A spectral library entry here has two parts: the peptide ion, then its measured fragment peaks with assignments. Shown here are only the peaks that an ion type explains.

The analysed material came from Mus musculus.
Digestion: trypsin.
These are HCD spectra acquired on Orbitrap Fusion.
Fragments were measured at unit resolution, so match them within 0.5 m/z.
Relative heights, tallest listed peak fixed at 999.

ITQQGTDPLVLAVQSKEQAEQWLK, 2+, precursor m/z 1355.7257
(129.08, 184) y1-H2O+
(147.07, 100) y1+
(326.22, 104) b3-NH3+
(446.31, 172) y3+
(528.35, 103) b5+
(574.51, 191) y4+
(685.38, 113) y5-H2O+
(703.52, 171) y5+
(726.36, 209) b7-H2O+
(744.26, 398) b7+
(885.48, 155) y7-NH3+
(902.69, 212) y7+
(984.33, 999) y17++
(1053.54, 350) b10+
(1120.82, 235) y20++
(1166.86, 268) b11+
(1658.01, 44) y14+
Confidence in the match: high, 95%